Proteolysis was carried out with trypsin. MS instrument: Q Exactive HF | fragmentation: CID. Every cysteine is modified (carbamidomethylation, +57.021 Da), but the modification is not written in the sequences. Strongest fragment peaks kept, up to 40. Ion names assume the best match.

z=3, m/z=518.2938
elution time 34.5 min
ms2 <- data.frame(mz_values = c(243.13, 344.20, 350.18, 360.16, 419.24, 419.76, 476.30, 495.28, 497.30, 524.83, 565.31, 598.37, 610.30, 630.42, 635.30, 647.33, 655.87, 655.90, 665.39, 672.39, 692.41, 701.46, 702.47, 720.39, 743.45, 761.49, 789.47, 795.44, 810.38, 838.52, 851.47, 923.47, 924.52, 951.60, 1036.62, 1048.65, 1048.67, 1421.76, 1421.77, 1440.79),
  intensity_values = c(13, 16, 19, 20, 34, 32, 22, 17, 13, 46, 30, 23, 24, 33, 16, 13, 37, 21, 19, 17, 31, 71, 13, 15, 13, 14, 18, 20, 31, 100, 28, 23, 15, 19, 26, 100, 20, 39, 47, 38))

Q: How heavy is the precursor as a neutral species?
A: 1551.860 Da; that is (m/z − 1.00728) times 3.

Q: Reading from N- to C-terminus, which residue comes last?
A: Lysine, symbol K.

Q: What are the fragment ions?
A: int. DFP = 360.16 | y8 2+ = 419.76 | y9 2+ = 476.30 | y10 2+ = 524.83 | y11 2+ = 598.37 | y6 = 630.42 | b12 2+ = 647.33 | y12 2+ = 655.87 | y7 = 701.46 | y13 2+ = 720.39 | y8 = 838.52 | b8 = 923.47 | y9 = 951.60 | y10 = 1048.65 | y13-H2O = 1421.77

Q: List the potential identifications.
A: LEDFPIHAITGVLK [secure]

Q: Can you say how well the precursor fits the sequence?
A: theoretical_mz=518.2960; error=-4.2 ppm.

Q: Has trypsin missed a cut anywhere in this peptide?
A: It has none.